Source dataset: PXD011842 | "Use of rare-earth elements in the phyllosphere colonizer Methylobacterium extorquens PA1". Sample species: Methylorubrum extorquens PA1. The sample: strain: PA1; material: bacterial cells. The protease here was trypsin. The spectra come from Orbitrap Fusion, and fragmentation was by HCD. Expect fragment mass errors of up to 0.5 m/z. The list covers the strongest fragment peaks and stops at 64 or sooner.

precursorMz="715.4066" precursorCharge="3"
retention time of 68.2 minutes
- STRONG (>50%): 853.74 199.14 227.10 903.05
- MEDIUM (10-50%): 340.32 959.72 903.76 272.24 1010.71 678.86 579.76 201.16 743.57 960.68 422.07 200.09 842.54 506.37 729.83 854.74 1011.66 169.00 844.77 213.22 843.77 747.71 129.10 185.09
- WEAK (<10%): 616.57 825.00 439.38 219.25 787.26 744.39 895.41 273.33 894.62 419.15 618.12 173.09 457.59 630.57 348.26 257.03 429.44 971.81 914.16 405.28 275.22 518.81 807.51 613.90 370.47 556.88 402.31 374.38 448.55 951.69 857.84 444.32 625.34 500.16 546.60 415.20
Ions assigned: y1-H2O (129.10); a2 (199.14); b2 (227.10); y2 (275.22); b3 (340.32); y7++ (422.07); b4 (439.38); y5 (616.57); y12++ (678.86); y13++ (743.57); y14++ (825.00); y7 (842.54); y15++ (853.74); y16++ (903.05); y17++ (959.72)
Best candidate: LLLVGYESGNQQILNNIKK (0.99)
Mods: none
Theoretical neutral mass: 2143.2001 Da
Error: -1.0 ppm
Share of listed intensity explained: 49%
Cleavages seen: 9 of 18
Species: Methylorubrum extorquens
Residues the ladder does not order: S8-Q12, N15-I17